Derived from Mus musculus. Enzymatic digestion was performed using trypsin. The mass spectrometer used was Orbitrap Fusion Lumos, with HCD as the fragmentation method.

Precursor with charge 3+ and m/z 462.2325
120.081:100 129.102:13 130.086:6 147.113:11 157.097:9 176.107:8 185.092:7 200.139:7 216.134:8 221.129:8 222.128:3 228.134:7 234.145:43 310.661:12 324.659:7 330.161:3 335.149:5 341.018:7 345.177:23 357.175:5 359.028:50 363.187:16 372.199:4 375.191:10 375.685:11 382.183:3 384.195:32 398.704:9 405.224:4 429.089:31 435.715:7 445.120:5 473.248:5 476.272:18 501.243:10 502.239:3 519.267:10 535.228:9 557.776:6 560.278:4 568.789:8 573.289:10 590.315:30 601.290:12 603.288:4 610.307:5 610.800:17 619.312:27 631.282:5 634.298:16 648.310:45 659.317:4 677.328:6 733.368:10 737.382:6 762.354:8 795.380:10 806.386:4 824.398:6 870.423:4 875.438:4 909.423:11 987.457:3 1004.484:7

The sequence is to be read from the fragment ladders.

With a charge of 3+, the precursor at m/z 462.2325 amounts to 1383.676 Da as a neutral molecule.

The y series goes from the C-terminus, and its starting value is water plus a proton (19.018):
y1 147.113: +128.095 = K
y2 234.145: +87.032 = S
y3 363.187: +129.042 = E
y4 476.272: +113.085 = L/I
y5 590.315: +114.043 = N
y6 737.382: +147.067 = F
The last y ion falls 647.30 short of MH+, which corresponds to residues left unassigned

b ions, from the N-terminus, starting at a proton (1.007):
b 405.224: +404.217 = residues left unassigned
b 519.267: +114.043 = N
b 648.310: +129.043 = E
b 795.380: +147.070 = F
b 909.423: +114.043 = N

These steps get as far as <gap 404.217>NEFNLESK, leaving the gaps open. L = Leu or Ile.

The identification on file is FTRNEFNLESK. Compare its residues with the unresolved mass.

Gap 404.217 -> FTR (404.217)
Its calculated mass is 1383.678 Da, and the precursor gives 1383.676.

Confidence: confident
Fragment assignments: 120.081 immonium F, 648.310 b5, 234.145 y2, 590.315 y5, 619.312 y10++, 345.177 y3-H2O, 476.272 y4, 363.187 y3, 129.102 y1-H2O, 147.113 y1, 909.423 b7, 795.380 b6, 501.243 int TRNE, 573.289 y5-NH3, 519.267 b4, 221.129 a2, 568.789 y9++, 216.134 y2-H2O, 228.134 int NL, 200.139 int NL-CO, 324.659 b5++, 130.086 y1-NH3, 737.382 y6, 610.307 y10-H2O++, 357.175 int NLE, 631.282 b5-NH3, 560.278 y9-NH3++, 405.224 b3, 372.199 int TRN, 502.239 b4-NH3